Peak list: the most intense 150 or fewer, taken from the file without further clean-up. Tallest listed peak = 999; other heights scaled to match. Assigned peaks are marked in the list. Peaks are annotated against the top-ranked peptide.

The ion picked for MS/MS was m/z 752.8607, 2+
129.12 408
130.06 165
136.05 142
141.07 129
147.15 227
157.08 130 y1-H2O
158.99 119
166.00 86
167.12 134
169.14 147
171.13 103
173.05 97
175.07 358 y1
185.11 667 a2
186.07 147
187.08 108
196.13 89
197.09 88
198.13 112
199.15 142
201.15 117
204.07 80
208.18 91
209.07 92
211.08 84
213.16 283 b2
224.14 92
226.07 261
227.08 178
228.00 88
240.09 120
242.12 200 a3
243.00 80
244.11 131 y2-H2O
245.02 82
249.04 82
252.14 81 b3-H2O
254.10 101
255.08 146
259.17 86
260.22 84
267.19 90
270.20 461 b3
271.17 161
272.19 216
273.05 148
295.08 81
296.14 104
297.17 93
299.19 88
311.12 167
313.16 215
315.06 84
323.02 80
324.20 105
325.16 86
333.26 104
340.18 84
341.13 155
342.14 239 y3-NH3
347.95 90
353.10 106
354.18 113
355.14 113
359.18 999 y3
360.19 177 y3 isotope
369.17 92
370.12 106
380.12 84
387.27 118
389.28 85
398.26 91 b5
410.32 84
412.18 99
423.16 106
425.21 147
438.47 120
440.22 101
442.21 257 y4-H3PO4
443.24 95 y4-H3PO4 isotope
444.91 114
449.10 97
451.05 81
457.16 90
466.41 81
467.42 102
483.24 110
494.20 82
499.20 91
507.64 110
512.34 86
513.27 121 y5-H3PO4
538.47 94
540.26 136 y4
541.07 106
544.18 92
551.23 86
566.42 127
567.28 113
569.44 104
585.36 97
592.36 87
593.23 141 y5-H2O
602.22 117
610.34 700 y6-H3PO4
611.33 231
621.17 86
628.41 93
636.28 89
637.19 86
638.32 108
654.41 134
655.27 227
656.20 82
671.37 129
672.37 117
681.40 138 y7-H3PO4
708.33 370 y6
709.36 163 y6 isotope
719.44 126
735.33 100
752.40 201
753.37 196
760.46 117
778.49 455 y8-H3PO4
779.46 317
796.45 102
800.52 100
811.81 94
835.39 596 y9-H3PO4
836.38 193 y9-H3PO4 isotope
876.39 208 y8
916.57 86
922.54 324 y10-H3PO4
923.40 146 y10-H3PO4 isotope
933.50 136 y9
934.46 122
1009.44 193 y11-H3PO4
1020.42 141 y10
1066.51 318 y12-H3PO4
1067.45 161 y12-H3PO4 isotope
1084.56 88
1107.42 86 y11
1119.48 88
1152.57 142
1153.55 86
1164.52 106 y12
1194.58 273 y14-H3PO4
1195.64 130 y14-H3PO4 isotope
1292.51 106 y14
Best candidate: VLGAGSSGPAPAT[+79.9663]PSR
Assignment confidence: 99%
Close rivals: n/a
Formula: C60H102N19O24P
Precursor error: -0.9 ppm
Explained intensity: 42%
Bond coverage: 11 of 15
Species: Mus musculus
Residues the ladder does not order: V1-L2, P9-A10, P11-A12, P14-S15

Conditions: The specimen is from Mus musculus. Recorded on Orbitrap Fusion Lumos. Fragment tolerance: 0.5 m/z.